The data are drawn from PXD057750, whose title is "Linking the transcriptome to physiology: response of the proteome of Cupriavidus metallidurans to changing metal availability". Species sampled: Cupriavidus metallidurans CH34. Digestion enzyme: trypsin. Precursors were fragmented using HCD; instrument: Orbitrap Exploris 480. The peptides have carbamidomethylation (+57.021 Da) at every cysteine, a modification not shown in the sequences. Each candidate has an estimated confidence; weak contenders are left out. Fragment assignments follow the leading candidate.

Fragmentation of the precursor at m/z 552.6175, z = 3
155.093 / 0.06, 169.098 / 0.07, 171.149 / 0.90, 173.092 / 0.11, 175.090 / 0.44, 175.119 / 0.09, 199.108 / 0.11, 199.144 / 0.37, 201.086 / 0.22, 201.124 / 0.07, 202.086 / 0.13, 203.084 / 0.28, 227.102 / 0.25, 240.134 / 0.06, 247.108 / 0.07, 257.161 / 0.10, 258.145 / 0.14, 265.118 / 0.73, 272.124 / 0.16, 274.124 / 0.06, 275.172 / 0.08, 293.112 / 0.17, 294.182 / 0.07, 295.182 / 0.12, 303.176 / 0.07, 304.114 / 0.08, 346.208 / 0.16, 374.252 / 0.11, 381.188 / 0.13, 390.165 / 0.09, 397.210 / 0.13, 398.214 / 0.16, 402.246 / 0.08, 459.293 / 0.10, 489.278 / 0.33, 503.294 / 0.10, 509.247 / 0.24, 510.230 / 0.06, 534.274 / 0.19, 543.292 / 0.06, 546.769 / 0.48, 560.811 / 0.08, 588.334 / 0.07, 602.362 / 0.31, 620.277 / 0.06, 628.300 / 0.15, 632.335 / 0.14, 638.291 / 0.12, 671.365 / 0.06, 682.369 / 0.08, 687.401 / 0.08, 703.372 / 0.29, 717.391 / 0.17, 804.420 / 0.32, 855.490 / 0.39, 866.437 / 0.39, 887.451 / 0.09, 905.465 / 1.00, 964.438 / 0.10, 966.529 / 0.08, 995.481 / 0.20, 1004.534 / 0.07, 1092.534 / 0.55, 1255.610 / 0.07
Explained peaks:
  257.161 y_2-H2O
  258.145 y_2-NH3
  265.118 a_2
  275.172 y_2
  293.112 b_2
  346.208 y_3
  459.293 y_4
  560.811 y_10++
  588.334 y_5
  682.369 y_13++
  687.401 y_6
  855.490 y_8
  966.529 y_9-NH3
Suggested sequence: YESGVHQPAVEIAQK
Reliability: 99%
Precursor error: -0.5 ppm
Bonds covered: 8 of 14
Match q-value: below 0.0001
Source protein: HTH cro/C1-type domain-containing protein (Rmet_6509, D3DXU7)
Taxon: Cupriavidus metallidurans
Further peaks fit a co-eluting peptide: MAAEYPEYAEEARK (3+, m/z 553.26): b_2 203.084, b_3 274.124, y_3 374.252, y_4 503.294, y_5 632.335, y_6 703.372, y_7 866.437, y_8 995.481, y_9 1092.534